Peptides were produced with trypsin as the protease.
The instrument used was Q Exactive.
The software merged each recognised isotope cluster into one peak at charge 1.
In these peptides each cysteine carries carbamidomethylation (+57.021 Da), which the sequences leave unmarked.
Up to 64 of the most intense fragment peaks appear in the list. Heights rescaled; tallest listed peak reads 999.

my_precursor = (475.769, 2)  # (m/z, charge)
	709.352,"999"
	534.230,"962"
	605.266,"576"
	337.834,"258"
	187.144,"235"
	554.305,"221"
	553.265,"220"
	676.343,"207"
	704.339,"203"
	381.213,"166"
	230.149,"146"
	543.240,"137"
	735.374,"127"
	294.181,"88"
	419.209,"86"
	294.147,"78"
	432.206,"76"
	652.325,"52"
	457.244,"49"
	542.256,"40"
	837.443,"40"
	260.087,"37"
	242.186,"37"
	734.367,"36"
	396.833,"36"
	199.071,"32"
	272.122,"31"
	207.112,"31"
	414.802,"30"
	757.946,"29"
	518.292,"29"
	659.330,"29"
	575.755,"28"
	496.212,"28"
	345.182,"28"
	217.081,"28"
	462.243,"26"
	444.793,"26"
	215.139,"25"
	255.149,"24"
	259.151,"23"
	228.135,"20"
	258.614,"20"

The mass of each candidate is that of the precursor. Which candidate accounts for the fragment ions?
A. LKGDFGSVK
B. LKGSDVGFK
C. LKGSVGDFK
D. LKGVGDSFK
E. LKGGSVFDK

It's D: LKGVGDSFK.

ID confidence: confident
Fragment assignments: y2 = 294.18; y3 = 381.21; y5 = 553.27; y6 = 652.33; y7 = 709.35; y8 = 837.44; b2 = 242.19; int(GDS) = 260.09; int(VGD) = 272.12